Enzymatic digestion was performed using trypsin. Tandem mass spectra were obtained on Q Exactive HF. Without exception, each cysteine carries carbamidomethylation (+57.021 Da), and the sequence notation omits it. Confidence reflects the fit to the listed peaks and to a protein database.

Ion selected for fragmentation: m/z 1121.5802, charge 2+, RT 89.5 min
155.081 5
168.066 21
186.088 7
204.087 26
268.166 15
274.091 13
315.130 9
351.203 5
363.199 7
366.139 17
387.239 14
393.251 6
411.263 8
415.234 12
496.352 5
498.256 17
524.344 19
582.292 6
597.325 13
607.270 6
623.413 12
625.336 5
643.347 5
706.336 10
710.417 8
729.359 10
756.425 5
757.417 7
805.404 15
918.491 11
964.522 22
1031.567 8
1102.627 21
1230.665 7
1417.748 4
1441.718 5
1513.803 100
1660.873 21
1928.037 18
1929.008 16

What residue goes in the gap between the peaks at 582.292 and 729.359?
Subtraction gives 147.067, which matches the residue mass of phenylalanine (F) (147.068).

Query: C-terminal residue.
R, arginine.

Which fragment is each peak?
{"y3": 363.199, "y5": 607.270, "y6": 706.336, "y7": 805.404, "y8": 918.491, "y9": 1031.567, "y10": 1102.627, "y11": 1230.665, "y13": 1513.803, "y13²⁺": 757.417, "y14": 1660.873, "y17": 1928.037, "y17²⁺": 964.522, "b2": 186.088, "b3": 315.130, "b6": 582.292, "b7": 729.359, "int(PG)": 155.081, "int(PGL)": 268.166, "int(PGLF)": 415.234}

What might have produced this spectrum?
  NAEPGLFPWQALIVVEDTSR - 99%